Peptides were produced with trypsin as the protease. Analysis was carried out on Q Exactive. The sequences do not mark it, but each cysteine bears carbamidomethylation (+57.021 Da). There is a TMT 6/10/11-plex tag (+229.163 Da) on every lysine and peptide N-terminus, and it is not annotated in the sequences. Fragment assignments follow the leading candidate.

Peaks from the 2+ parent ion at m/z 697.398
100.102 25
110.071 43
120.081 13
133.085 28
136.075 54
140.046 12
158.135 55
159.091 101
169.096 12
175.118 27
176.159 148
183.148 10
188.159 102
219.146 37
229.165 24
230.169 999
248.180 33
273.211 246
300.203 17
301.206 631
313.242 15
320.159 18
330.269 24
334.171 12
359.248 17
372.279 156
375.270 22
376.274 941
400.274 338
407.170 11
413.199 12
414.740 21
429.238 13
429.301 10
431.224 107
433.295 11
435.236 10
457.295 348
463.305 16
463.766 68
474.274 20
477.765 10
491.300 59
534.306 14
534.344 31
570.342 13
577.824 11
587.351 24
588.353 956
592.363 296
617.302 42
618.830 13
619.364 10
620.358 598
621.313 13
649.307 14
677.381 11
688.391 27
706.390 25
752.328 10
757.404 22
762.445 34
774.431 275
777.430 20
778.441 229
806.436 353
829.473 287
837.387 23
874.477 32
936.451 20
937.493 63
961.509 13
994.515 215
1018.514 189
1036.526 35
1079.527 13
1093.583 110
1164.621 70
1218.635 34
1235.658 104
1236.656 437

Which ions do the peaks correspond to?
376.274  y1 +K
491.300  y2 +D
588.353  y3 +P
774.431  y4 +W
937.493  y5 +Y
994.515  y6 +G
1093.583  y7 +V
301.206  b1 +A
400.274  b2 +V
457.295  b3 +G
620.358  b4 +Y
806.436  b5 +W
1018.514  b7 +PD
359.248  y1-17
474.274  y2-17
570.342  y3-18
757.404  y4-17
273.211  a1
372.279  a2
429.301  a3
592.363  a4
778.441  a5
688.391  precursor-18(2+)
320.159  int. VGY
407.170  int. GYW
136.075  imm. Y
159.091  imm. W
230.169  intact tag

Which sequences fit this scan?
AVGYWPDK
Confidence in the match: 0.99

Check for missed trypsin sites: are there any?
There are none.